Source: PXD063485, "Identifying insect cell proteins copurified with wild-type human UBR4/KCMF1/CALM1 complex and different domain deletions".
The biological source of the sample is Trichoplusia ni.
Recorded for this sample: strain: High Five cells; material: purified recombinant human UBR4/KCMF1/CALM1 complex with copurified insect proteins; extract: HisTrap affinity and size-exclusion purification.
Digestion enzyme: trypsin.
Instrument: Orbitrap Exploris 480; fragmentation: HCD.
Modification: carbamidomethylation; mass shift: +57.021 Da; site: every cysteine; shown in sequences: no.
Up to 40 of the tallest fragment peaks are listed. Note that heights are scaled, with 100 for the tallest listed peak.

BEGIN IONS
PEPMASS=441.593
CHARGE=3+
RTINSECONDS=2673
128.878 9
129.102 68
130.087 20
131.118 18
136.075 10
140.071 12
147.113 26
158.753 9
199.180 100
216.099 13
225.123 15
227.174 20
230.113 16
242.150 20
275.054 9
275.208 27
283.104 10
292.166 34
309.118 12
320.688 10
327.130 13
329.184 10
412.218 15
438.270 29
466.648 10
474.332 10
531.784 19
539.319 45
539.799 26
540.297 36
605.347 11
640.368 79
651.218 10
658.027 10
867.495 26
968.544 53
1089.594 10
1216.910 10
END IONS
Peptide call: ILQTNITTYKK
Estimated confidence: 99%
Modifications: none | Matched intensity: 73% | Bonds covered: 9 of 10 | Protein match: Nucleoprotein TPR (LOC113495827, A0A7E5VQQ7) | Observed mass: 1321.757 Da | Residues the ladder does not order: N5-I6
Ion assignments: 199.180 (a2) | 640.368 (y5) | 129.102 (y1-H2O) | 968.544 (y8) | 539.319 (y4) | 292.166 (internal-YK) | 438.270 (y3) | 275.208 (y2) | 147.113 (y1) | 867.495 (y7) | 539.799 (y9-H2O++) | 242.150 (internal-LQ) | 227.174 (b2) | 130.087 (y1-NH3) | 230.113 (internal-QT) | 216.099 (internal-TN) | 605.347 (y10++) | 136.075 (imm. Y) | 329.184 (internal-TNI) | 320.688 (y5++)